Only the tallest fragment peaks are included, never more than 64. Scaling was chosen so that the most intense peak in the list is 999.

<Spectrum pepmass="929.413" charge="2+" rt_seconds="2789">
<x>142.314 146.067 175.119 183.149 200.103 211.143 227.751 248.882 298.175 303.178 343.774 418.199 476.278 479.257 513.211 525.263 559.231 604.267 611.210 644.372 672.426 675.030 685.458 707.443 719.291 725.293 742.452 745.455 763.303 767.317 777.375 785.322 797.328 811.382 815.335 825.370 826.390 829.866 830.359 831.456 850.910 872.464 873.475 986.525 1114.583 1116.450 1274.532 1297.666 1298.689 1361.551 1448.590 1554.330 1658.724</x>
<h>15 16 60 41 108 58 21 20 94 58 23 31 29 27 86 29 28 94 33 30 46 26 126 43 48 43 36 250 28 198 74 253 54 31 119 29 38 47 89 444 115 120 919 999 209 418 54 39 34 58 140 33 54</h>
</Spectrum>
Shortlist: {"AQPLSSGTPGQDDGEDAGR": "almost certain"}
Modifications: none; Molecular formula: C73H116N24O33; Monoisotopic mass: 1856.8137 Da; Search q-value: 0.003; Measured neutral mass: 1856.811 Da; Order not fixed by the main ion series: A1-Q2, P3-L4, G7-T8, P9-D12, G14-E15, A17-G18
Marked peaks: 175.119: y(1); 200.103: b(2); 303.178: y(3); 418.199: y(4); 479.257: b(5)-H2O; 604.267: y(6); 719.291: y(7); 829.866: y(17) 2+; 1116.450: y(11); 1274.532: y(13); 1361.551: y(14); 1448.590: y(15); 1658.724: y(17)

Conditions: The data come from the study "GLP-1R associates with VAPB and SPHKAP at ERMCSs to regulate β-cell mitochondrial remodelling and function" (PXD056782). Biological source: Rattus norvegicus. Recorded for this sample: material: beta cell line (insulinoma cells); extract: anti-FLAG co-immunoprecipitate, on-bead tryptic digest. The digesting enzyme was trypsin. The peptide ions were fragmented by HCD; the mass spectrometer was Q Exactive.